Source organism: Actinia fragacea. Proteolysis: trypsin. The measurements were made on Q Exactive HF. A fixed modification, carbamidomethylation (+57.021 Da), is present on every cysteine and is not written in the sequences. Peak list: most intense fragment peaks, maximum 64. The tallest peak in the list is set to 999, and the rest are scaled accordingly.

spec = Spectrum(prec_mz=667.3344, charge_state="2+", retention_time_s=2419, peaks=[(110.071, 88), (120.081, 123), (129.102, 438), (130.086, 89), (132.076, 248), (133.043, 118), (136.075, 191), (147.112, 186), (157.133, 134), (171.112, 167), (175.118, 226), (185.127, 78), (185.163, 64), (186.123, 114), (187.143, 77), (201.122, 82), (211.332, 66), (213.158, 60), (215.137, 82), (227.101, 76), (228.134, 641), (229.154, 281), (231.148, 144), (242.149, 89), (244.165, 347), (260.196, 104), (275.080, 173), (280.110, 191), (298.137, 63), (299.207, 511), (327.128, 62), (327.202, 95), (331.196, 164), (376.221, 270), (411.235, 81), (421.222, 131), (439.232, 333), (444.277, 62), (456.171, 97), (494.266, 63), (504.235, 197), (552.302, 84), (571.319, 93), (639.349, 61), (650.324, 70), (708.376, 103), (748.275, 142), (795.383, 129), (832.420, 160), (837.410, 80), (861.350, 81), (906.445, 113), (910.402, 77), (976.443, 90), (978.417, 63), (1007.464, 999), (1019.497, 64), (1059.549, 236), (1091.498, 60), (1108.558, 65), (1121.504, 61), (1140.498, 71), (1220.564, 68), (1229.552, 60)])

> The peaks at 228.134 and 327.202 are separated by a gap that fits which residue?
The residue mass of valine (V) is 99.068, which matches the gap of 99.068.

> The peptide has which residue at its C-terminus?
Lysine [K].

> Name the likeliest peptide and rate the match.
1. LGGVPDNEYEIK - confident, 99%

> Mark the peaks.
147.11 y1 | 260.20 y2 | 552.30 y4 | 795.38 y6 | 1007.46 y8 | 504.24 y8^2+ | 171.11 b2 | 228.13 b3 | 327.20 b4 | 129.10 y1-H2O | 130.09 y1-NH3 | 299.21 a4 | 327.13 PDN internal | 456.17 PDNE internal | 748.28 PDNEYE internal | 136.08 imm Y